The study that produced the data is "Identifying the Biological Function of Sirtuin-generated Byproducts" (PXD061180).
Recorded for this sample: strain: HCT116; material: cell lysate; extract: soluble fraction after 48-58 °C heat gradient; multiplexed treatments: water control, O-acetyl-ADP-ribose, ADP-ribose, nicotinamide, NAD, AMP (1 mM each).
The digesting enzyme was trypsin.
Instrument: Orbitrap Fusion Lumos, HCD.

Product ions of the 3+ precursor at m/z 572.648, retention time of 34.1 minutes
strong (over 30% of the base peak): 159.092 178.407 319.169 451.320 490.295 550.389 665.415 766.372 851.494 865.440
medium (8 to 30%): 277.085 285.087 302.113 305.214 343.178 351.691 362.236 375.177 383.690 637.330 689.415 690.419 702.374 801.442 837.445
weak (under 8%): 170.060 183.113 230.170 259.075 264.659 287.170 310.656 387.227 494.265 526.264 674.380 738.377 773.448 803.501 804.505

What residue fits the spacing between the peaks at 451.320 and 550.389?
The step is 99.069; valine (V) has residue mass 99.068 and matches it.

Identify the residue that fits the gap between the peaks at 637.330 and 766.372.
The match is glutamate (E): gap 129.042, residue mass 129.043.

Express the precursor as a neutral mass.
Neutral mass = 3 × (m/z − 1.00728) = 1714.922 Da.

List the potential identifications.
(tmtpro)-GQM(ox)EVWDVK(tmtpro)
ID confidence: 99%

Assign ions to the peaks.
* 451.320 = y1 +K(tmtpro)
* 550.389 = y2 +V
* 665.415 = y3 +D
* 851.494 = y4 +W
* 362.236 = b1 +(tmtpro)-G
* 490.295 = b2 +Q
* 637.330 = b3 +M(ox)
* 766.372 = b4 +E
* 865.440 = b5 +V
* 702.374 = b4-CH4SO
* 801.442 = b5-CH4SO
* 738.377 = a4
* 837.445 = a5
* 259.075 = M(ox)E-H2O internal
* 277.085 = M(ox)E internal
* 302.113 = WD internal
* 159.092 = Imm-W
* 305.214 = tag ion

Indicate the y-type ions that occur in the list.
y1, y2, y3 and y4.